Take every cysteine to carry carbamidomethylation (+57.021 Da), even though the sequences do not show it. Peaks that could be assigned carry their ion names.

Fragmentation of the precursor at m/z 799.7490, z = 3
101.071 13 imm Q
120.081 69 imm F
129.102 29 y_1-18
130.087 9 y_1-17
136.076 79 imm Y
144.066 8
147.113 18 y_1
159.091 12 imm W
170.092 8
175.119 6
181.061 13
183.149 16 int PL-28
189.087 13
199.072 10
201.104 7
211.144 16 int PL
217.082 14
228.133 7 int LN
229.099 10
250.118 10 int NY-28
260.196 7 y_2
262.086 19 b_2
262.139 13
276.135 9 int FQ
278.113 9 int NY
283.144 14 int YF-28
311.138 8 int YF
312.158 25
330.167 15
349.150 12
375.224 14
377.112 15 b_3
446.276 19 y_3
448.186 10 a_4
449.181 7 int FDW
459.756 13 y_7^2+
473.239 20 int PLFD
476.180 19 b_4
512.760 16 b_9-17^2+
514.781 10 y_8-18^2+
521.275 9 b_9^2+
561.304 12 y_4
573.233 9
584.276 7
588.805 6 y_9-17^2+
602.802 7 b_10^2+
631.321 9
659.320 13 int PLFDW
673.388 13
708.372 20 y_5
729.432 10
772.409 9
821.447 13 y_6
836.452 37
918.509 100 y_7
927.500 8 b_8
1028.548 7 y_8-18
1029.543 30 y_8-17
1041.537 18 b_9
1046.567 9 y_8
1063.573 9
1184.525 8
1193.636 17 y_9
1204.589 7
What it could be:
  NM(+15.99)DVKPLLNYFQPLFDWLK - 99%
Theoretical neutral mass: 2396.2239 Da | Mass error: +0.5 ppm | Neutral mass: 2396.225 Da | Order not shown by the fragments: N1-M2, K5-L8
Likely co-fragmented peptide: DTLYFMDDAEKTFVPMTENIYNAIIDK/4 at m/z 800.13, with b_2 = 217.082 | y_2 = 262.139 | b_3 = 330.167 | y_3 = 375.224 | y_6 = 673.388 | y_7 = 836.452 | y_9 = 1063.573

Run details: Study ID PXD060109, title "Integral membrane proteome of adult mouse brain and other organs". The sample analysed here came from Mus musculus. Experimental condition: genotype: wild type; material: kidney; extract: integral membrane fraction (carbonate-extracted); time: adult. Protease for the digest: trypsin.